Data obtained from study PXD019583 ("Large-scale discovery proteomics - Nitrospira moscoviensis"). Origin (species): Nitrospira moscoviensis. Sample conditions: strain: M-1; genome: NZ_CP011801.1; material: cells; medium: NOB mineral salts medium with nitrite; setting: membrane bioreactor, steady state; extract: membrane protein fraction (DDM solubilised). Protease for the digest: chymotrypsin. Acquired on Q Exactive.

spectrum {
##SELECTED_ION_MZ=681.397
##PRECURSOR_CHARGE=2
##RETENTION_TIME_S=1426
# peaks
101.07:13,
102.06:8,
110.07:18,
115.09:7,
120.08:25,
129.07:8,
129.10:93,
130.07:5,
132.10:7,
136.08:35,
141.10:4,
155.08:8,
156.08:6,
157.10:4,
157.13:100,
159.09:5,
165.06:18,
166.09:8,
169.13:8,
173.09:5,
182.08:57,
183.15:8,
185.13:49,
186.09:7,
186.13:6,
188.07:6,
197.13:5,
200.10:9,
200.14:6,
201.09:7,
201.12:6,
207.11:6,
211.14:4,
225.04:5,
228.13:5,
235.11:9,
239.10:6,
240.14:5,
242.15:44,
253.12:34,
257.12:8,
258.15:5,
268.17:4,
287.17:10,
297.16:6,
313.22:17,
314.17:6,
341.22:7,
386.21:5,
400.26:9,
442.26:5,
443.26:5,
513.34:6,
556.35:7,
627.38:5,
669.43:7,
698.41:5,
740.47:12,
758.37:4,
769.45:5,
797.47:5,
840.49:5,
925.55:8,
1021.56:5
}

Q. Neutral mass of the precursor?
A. The expression (m/z − 1.00728) × 2 evaluates to 1360.779 Da.

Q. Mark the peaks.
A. a2 at 157.13; int. GV-CO at 129.10; y1 at 182.08; b2 at 185.13; b3 at 242.15; imm(Y) at 136.08; y2 at 253.12; a4 at 313.22; imm(Q) at 101.07; b8 at 740.47; int. TGK at 287.17; y2-H2O at 235.11; int. GAA at 200.10; int. TGKI at 400.26; int. QGA at 257.12; int. GA at 129.07; b4 at 341.22; int. QG at 186.09; int. GK at 186.13; int. VT at 201.12; y10 at 1021.56; b7 at 627.38; b5 at 442.26; int. GVT at 258.15; int. GVT-H2O at 240.14; int. GV at 157.10

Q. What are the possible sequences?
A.
1) AIGVTGKIIQGAAY (confidence 99%)